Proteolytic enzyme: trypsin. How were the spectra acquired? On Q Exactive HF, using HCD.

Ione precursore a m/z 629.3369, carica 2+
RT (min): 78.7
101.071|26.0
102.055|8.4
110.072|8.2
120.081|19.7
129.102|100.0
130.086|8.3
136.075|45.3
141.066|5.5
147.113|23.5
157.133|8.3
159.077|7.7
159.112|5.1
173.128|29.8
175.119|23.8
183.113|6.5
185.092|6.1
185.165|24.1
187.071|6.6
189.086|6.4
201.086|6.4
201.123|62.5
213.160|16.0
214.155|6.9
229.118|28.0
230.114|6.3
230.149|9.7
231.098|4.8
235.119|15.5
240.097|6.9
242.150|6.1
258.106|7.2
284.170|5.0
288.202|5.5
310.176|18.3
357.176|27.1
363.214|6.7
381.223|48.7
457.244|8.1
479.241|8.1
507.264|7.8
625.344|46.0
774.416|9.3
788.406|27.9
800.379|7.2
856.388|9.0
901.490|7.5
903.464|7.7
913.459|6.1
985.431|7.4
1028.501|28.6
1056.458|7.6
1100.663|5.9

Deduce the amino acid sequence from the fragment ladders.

Neutral precursor mass: 1256.659 Da, from m/z 629.3369 at charge 2+.

y series from the C-terminal end, starting value H2O + H+ (19.018):
y1 147.113: +128.095 = K
y2 284.170: +137.057 = H
y3 381.223: +97.053 = P
y5 625.344: +244.121 = a gap (could be F + P, or L/I + M, in either order)
y6 788.406: +163.062 = Y
y7 901.490: +113.084 = L/I
MH+ - last y ion: 356.18 = an unresolved gap

b-ion series, N-terminus onward, starting at 1.007 (a proton):
b2 229.118: +228.111 = a gap (could be D + L/I, or E + V, or M + P, in either order)
b3 357.176: +128.058 = Q

Putting the steps together: (228.111 Da)QLY(244.121 Da)PHK. This is not a full sequence. Each L may be isoleucine.

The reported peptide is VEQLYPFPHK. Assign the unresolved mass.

228.111 = VE (calculated 228.111)
244.121 = PF (calculated 244.121)
Calculated mass 1256.655 Da; observed 1256.659 Da.

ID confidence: 99%
Assigned peaks:
101.071: imm. Q
102.055: imm. E
110.072: imm. H
120.081: imm. F
129.102: y(1)-H2O+
130.086: y(1)-NH3+
136.075: imm. Y
147.113: y(1)+
201.123: a(2)+
214.155: internal QL-CO
229.118: b(2)+
230.114: internal EQ-CO
235.119: internal PH
240.097: internal EQ-H2O
242.150: internal QL
258.106: internal EQ
284.170: y(2)+
357.176: b(3)+
363.214: y(3)-H2O+
381.223: y(3)+
479.241: internal PFPH
625.344: y(5)+
788.406: y(6)+
901.490: y(7)+